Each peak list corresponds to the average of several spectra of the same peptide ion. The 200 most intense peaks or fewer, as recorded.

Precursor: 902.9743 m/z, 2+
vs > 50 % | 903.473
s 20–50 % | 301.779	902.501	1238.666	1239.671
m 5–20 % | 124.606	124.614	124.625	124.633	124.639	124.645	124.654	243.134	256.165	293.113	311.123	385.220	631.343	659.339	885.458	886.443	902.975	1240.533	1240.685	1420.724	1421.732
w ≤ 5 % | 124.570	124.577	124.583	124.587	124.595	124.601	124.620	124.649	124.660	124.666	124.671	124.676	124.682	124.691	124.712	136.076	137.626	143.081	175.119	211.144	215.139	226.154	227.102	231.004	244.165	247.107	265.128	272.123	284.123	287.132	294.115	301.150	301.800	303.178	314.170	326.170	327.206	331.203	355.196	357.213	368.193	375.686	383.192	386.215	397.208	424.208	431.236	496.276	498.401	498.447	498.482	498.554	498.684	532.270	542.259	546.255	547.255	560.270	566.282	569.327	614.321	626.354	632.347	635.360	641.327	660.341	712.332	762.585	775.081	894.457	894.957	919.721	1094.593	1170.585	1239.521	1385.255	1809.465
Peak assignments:
m/z 175.119: y(1) +R
m/z 303.178: y(2) +Q
m/z 431.236: y(3) +Q
m/z 1170.585: y(11)
m/z 1420.724: y(13) +HL
m/z 385.220: b(3) +RLD
m/z 635.360: b(5) +HL
m/z 542.259: y(4)-H2O
m/z 368.193: b(3)-NH3
m/z 894.457: precursor-NH3^2+
m/z 902.975: precursor^2+
m/z 894.957: precursor-NH3^2+ isotope
m/z 1421.732: y(13) isotope
Proposed sequence: RLDHLPAQLSGGEQQR
Conf.: 90%
Molecular formula: C75H125N27O25
Calculated mass: 1803.9340 Da
Bond coverage: 5 of 15
From protein: Uncharacterized ABC transporter ATP-binding protein YbbA (ybbA, P0A9T8)
Order taken from the database: R1-D3, H4-L5, P6-E13

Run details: The biological source of the sample is Escherichia coli. Which fragmentation method? HCD.